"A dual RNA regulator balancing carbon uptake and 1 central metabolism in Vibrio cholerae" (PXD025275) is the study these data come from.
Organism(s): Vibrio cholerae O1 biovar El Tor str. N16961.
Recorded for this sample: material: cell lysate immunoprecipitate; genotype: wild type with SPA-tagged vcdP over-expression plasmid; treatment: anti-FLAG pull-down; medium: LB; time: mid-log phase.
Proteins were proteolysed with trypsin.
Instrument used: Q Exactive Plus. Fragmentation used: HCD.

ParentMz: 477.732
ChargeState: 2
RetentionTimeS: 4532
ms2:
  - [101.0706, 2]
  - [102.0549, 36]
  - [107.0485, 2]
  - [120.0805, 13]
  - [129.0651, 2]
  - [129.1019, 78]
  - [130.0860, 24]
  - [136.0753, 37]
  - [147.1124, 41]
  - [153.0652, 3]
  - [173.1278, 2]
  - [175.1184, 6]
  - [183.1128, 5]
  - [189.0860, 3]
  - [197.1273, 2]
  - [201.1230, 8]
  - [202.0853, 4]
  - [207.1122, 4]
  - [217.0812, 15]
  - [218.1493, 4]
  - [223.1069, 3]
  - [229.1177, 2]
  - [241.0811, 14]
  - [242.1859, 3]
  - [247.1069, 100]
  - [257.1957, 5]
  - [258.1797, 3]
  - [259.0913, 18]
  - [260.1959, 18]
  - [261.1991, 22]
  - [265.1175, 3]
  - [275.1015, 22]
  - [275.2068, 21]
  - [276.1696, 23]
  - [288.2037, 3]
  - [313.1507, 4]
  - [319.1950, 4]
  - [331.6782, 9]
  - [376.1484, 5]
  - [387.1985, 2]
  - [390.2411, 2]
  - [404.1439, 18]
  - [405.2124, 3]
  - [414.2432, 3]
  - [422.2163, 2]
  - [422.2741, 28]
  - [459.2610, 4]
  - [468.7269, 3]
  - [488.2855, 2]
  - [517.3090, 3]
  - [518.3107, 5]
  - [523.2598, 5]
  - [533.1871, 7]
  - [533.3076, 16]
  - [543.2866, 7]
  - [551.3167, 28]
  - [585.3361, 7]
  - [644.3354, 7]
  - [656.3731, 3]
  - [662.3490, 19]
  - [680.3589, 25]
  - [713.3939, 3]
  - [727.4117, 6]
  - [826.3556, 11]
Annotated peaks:
- y1 +K, 147.1124
- y2 +K, 275.2068
- y3 +F, 422.2741
- y4 +E, 551.3167
- y5 +E, 680.3589
- y6^2 +Y, 422.2163
- b2 +[Gln->pyro-Glu]-QY, 275.1015
- b3 +E, 404.1439
- b4 +E, 533.1871
- y1-H2O, 129.1019
- y1-NH3, 130.0860
- y2-H2O, 257.1957
- y2-NH3, 258.1797
- y4-H2O, 533.3076
- y5-H2O, 662.3490
- y5-H2O^2, 331.6782
- a2, 247.1069
- a3, 376.1484
- parent-H2O^2, 468.7269
- internal EE-H2O, 241.0811
- internal EE, 259.0913
- internal FK, 276.1696
- internal EFK-H2O, 387.1985
- internal EFK, 405.2124
- immonium Q, 101.0706
- immonium E, 102.0549
- immonium F, 120.0805
- immonium Y, 136.0753
Best hit: [Gln->pyro-Glu]-QYEEFKK
How sure: 0.99
Competing matches: none found
Mods: cyclisation to pyroglutamate on the N-terminus
Chemical formula: C45H63N9O14
Share of listed intensity explained: 76%
Cleavages seen: 6 of 6
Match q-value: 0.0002
Precursor neutral mass: 953.449 Da
Order taken from the database: none